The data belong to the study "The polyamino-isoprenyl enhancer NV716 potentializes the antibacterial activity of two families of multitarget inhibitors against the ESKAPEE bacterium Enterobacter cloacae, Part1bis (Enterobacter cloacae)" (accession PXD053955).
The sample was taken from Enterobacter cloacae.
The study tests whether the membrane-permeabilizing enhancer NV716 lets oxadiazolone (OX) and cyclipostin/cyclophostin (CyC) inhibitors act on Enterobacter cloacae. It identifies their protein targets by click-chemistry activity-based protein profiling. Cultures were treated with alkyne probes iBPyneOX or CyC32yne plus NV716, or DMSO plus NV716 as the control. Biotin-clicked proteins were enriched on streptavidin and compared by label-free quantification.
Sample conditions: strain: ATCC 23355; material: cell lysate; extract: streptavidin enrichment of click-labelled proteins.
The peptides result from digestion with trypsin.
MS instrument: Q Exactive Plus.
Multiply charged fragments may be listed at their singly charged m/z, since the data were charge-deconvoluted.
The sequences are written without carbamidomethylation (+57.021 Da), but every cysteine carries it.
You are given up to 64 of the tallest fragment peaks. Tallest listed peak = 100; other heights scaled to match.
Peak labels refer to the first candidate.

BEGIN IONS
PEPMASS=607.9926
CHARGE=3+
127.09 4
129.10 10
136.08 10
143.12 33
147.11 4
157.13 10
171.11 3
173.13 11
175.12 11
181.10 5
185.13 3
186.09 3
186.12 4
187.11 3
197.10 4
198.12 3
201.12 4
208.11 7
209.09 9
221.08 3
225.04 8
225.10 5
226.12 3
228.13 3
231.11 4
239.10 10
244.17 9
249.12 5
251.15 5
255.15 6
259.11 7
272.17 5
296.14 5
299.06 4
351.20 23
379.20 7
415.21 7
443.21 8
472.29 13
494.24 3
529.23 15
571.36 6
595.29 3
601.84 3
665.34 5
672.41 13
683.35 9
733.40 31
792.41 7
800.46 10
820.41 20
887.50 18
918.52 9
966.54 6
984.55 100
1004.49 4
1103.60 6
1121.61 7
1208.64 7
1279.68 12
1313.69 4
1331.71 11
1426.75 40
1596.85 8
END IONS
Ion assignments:
mz,ion
175.12,y1
272.17,y2
472.29,y4
571.36,y5
672.41,y6
800.46,y7
887.50,y8
984.55,y9
1121.61,y10
1208.64,y11
1279.68,y12
1426.75,y13
1596.85,y15
226.12,b2
228.13,y4-NH3^2+
966.54,y9-H2O
1103.60,y10-H2O
208.11,b2-H2O
209.09,b2-NH3
379.20,b4-NH3
683.35,b7-H2O
820.41,b8-H2O
1004.49,b10-H2O
198.12,a2
255.15,a3
143.12,int(GL-CO)
171.11,int(GL)
173.13,int(TV-CO)
187.11,int(VS)
197.10,int(SH-CO)
201.12,int(TV)
225.10,int(SH)
296.14,int(ASH)
443.21,int(FASH)
Suggested sequence: QPGLFASHPSQTVSLPR (50%); QPGIFASHPSQTVSLPR (50%)
I/L variants: identical fragment masses.
Measured neutral mass: 1820.956 Da